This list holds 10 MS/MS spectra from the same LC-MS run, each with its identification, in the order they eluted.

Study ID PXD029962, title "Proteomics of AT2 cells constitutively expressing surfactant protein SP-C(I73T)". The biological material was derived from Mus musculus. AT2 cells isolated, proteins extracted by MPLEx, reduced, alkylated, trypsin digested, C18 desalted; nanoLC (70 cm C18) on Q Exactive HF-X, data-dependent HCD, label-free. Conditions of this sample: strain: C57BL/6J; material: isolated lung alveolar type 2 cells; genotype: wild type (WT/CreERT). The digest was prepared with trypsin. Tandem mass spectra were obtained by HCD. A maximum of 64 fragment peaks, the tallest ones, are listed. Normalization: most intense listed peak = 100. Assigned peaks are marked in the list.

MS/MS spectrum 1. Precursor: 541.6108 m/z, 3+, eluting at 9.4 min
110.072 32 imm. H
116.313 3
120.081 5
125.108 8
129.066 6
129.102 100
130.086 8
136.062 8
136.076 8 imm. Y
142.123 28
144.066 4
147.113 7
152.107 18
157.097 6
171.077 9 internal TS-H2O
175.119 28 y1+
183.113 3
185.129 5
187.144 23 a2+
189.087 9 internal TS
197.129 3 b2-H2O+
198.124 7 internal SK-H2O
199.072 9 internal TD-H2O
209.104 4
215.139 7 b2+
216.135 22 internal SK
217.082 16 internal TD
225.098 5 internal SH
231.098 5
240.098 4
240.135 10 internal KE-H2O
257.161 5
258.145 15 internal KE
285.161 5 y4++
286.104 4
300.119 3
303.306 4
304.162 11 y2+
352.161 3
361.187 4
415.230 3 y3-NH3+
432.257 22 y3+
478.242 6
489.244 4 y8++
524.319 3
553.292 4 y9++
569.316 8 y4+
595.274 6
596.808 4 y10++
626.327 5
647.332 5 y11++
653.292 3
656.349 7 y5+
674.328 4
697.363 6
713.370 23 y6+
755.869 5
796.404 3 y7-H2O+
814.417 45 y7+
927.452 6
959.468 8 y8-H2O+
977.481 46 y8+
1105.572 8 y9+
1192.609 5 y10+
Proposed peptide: LTDTSKYTGSHKER 99%
Chemical formula: C68H111N21O25 | Bond coverage: 12 of 13

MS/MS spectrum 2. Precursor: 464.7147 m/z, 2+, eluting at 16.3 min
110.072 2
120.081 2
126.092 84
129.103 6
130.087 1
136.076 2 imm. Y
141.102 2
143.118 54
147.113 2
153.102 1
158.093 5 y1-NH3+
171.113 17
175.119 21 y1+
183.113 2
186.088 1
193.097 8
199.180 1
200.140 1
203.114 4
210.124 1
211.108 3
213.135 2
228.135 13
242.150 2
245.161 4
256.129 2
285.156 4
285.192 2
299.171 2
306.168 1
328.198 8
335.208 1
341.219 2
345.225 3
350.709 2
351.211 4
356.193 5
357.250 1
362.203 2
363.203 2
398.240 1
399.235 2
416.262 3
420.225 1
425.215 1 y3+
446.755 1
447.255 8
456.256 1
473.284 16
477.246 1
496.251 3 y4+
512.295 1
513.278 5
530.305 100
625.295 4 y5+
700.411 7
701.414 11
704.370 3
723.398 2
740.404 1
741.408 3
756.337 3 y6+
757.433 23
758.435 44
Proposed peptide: ATMEAYSR 90%
Chemical formula: C38H61N11O14S | Bond coverage: 5 of 7

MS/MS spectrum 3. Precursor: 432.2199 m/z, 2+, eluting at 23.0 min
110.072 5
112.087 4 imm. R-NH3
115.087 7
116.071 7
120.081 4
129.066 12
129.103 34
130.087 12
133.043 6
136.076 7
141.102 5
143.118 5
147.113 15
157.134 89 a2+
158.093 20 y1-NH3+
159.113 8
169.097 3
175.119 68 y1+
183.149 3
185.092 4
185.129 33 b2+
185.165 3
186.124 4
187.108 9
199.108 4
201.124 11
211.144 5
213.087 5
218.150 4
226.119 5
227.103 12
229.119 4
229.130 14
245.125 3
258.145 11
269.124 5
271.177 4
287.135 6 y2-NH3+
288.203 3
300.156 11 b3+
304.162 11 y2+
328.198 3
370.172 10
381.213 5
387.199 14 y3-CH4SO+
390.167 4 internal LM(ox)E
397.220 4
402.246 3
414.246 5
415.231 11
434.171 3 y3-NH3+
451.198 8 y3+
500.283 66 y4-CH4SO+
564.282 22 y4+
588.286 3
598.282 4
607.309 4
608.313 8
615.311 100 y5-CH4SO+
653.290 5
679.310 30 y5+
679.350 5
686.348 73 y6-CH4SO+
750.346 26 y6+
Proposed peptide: LADLM(ox)ER 99%
Chemical formula: C35H62N10O13S | Bond coverage: 6 of 6

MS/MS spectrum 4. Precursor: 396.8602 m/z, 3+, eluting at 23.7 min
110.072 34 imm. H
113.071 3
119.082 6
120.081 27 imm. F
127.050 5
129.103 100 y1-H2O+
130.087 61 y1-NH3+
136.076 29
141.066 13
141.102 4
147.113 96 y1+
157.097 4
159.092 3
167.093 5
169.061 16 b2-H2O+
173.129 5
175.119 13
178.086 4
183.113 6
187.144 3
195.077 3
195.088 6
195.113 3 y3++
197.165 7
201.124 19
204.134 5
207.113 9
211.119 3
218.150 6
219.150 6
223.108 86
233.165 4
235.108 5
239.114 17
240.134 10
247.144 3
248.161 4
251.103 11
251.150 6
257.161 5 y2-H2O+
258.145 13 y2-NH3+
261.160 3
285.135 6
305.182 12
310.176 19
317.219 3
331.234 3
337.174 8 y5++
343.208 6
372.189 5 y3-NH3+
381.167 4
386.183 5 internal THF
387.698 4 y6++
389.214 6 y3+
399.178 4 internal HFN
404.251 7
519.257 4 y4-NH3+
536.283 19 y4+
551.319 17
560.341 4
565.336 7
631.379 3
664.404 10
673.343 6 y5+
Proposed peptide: EGDLTHFNQK 99%
Chemical formula: C51H77N15O18 | Bond coverage: 5 of 9

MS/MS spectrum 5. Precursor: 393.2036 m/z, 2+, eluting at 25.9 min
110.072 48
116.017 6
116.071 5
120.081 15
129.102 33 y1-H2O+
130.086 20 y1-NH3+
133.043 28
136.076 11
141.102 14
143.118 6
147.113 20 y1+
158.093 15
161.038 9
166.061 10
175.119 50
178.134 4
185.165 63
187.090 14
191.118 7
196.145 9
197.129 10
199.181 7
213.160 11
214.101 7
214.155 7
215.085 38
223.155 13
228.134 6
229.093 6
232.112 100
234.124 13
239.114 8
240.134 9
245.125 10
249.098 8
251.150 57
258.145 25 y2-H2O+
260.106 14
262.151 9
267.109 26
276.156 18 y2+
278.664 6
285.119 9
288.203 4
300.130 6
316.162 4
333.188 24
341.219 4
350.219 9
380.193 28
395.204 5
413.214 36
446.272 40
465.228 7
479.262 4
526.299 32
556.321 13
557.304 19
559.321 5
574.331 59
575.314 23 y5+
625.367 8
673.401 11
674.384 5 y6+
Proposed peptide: (pyro)-QVVEAEK 90%
Chemical formula: C34H56N8O13 | Bond coverage: 4 of 6
Apparently also in the isolation window: LVQIASR/2 at m/z 393.75, with y1+ 175.12, b2+ 213.16, y2+ 262.15, y3+ 333.19, b3+ 341.22, y4+ 446.27, y5+ 574.33, y6+ 673.40

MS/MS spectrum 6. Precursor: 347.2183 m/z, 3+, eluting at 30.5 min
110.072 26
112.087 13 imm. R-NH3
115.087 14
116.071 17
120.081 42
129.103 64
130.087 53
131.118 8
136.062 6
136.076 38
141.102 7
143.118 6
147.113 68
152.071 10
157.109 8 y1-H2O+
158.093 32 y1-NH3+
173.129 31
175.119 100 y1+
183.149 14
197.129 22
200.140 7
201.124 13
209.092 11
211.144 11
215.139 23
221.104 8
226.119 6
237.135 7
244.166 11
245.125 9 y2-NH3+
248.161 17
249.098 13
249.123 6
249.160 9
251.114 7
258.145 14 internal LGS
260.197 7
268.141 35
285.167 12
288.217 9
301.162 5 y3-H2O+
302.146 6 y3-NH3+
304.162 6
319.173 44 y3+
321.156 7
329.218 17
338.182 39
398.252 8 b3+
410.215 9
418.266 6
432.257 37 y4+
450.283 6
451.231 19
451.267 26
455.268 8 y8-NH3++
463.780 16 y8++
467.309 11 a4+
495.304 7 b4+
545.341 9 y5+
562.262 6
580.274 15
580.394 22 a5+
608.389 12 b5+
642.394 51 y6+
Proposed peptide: LQRPLLGSR 99%
Chemical formula: C45H82N16O12 | Bond coverage: 6 of 8

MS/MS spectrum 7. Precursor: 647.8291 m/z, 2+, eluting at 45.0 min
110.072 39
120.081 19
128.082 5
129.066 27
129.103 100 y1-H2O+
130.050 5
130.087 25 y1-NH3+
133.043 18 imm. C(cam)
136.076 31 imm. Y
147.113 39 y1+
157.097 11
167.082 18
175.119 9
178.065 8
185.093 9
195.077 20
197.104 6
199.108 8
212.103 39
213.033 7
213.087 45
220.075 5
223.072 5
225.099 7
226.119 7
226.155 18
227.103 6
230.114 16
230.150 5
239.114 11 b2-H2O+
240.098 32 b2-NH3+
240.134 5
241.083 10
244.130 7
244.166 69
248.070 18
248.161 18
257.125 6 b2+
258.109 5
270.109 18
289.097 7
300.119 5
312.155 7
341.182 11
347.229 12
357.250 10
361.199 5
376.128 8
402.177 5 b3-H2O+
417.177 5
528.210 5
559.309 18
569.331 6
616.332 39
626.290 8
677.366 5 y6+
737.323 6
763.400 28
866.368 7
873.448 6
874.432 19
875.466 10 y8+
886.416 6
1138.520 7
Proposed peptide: QQYPTSC(cam)VALK 90%
Chemical formula: C56H91N15O18S | Bond coverage: 4 of 10

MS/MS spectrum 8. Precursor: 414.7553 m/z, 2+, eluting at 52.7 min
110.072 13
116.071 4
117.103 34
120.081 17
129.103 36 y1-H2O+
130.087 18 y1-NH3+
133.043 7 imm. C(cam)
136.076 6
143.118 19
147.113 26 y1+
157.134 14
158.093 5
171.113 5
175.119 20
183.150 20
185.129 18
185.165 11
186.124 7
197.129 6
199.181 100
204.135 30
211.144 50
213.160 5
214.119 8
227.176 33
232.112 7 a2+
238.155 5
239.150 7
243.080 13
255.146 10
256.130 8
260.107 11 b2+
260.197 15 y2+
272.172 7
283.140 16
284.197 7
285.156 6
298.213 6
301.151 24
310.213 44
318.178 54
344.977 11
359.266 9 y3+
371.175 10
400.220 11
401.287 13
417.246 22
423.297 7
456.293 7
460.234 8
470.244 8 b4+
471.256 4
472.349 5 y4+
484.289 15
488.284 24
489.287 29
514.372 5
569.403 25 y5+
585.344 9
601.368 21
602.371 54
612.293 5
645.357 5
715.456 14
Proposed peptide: VC(cam)PLVIK 90%
Chemical formula: C38H69N9O9S | Bond coverage: 5 of 6

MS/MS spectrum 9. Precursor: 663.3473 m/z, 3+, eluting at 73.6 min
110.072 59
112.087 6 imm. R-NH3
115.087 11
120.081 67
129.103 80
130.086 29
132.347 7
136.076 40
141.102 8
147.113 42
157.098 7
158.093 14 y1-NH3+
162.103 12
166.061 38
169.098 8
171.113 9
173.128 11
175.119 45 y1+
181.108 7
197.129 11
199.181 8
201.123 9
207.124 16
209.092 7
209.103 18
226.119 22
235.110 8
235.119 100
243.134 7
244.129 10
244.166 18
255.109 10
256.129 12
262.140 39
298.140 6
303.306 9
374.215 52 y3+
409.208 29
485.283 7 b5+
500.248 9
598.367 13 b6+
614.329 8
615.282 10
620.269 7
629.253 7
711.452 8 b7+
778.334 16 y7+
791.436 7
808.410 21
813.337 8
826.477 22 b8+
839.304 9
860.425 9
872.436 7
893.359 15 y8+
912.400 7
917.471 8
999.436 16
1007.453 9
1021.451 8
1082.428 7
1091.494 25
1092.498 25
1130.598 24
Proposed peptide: RLTGGLLDRLDDSSDQAR 90%
Chemical formula: C80H138N28O31 | Bond coverage: 8 of 17

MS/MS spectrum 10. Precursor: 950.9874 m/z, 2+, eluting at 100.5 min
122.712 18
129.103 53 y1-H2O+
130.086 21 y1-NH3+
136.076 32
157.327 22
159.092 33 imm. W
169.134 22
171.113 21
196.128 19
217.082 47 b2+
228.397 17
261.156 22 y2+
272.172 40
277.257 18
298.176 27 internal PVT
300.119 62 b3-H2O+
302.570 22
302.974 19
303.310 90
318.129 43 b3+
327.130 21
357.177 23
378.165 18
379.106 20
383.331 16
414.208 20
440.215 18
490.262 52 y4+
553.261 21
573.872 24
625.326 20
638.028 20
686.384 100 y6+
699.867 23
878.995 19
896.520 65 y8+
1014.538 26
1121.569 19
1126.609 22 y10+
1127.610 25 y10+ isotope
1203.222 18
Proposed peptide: SETLGTWTEPLPVTQNK 90%
Chemical formula: C84H133N21O29 | Bond coverage: 7 of 16